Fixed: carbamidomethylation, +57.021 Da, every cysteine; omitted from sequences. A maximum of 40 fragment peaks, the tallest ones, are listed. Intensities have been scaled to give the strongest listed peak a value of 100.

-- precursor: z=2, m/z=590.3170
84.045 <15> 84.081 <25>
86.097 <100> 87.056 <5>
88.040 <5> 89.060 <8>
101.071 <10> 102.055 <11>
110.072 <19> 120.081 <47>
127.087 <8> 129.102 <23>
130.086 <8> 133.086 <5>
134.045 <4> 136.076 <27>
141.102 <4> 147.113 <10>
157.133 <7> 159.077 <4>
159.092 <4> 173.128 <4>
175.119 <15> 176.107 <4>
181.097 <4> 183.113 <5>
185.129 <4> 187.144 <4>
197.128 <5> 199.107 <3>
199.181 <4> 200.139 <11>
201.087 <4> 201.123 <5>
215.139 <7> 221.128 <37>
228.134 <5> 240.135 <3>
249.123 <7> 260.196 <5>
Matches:
- TFTGEAEAILK (medium, 70%)
- TFTGEAEALLK (very low, 20%)
The I/L forms fit the peaks equally well.
Peak labels, assuming the first:
84.045 immonium E-H2O
84.081 immonium K-NH3
86.097 immonium L/I
102.055 immonium E
120.081 immonium F
129.102 y1-H2O
130.086 y1-NH3
147.113 y1
157.133 internal AI-CO
159.077 internal TG
185.129 internal AI
201.087 internal EA
221.128 a2
249.123 b2
260.196 y2

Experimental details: For digestion, trypsin was used. Peptides were fragmented with HCD.